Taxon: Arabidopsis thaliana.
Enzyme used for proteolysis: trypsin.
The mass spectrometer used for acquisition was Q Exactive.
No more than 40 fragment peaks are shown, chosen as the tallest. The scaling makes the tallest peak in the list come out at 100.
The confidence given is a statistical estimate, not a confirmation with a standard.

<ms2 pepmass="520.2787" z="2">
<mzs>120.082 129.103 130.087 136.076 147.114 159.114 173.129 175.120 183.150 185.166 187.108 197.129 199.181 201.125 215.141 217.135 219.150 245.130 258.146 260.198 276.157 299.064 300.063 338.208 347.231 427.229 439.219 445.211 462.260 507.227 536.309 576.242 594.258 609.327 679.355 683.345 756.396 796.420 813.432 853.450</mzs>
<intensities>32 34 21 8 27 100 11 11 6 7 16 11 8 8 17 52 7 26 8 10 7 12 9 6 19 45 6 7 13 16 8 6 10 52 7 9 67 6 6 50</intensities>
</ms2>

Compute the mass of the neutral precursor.
Multiplying (m/z − 1.00728) by 2 gives a neutral mass of 1038.543 Da.

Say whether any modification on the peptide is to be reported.
No, none.

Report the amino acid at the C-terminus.
Lysine, written K.

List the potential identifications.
{"SVPFFDSLK": 0.99}

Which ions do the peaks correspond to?
147.114,y1+
260.198,y2+
347.231,y3+
462.260,y4+
609.327,y5+
756.396,y6+
853.450,y7+
427.229,y7++
187.108,b2+
129.103,y1-H2O+
130.087,y1-NH3+
159.114,a2+
173.129,int. SL-CO
197.129,int. VP
201.125,int. SL
217.135,int. PF-CO
245.130,int. PF
507.227,int. PFFD
594.258,int. PFFDS
120.082,F immonium

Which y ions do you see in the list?
y1, y2, y3, y4, y5, y6 and y7.